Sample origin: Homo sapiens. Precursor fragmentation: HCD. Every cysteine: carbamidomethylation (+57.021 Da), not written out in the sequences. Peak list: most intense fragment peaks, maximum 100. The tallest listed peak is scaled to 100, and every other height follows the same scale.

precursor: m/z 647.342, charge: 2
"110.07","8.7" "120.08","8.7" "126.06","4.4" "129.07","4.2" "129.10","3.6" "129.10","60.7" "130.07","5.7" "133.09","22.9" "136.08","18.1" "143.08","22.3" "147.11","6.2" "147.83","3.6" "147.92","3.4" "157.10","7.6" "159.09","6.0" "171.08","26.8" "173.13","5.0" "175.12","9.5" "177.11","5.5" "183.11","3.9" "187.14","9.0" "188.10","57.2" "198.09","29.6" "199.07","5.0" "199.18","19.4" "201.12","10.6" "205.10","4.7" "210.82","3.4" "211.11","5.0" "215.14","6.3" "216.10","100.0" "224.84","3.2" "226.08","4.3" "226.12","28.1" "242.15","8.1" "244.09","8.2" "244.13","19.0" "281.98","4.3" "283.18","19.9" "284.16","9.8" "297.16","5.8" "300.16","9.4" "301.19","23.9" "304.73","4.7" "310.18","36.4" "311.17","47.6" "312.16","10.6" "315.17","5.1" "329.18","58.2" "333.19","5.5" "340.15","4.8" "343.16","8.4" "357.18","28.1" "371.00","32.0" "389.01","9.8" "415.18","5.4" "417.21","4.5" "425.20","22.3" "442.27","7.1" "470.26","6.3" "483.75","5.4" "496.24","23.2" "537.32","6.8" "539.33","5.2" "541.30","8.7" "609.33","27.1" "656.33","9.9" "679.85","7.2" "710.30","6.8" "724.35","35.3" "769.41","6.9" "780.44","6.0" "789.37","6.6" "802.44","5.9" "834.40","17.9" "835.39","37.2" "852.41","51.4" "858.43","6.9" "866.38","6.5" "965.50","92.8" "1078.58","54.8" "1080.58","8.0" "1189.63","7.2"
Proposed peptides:
  NTLLQDLADKY, high, 99%
Modifications: none
Chemical formula: C57H92N14O20
Calculated monoisotopic mass: 1292.6612 Da
Explained intensity: 63%
Bonds covered: 8 of 10
Species: Homo sapiens
Order taken from the database: N1-T2, K10-Y11
Identified fragments: immonium Y = 136.08; int TL-28 = 187.14; a2 = 188.10; b2-18 = 198.09; b2-17 = 199.07; int TL = 215.14; b2 = 216.10; int LQ = 242.15; int QD = 244.09; int DK = 244.13; int DLA = 300.16; a3 = 301.19; y2 = 310.18; b3-18 = 311.17; b3-17 = 312.16; int ADK = 315.17; b3 = 329.18; int LQD = 357.18; int DLAD = 415.18; y3 = 425.20; b4 = 442.27; int LLQD = 470.26; y4 = 496.24; y5 = 609.33; y6 = 724.35; y7-18 = 834.40; y7-17 = 835.39; y7 = 852.41; y8 = 965.50; y9 = 1078.58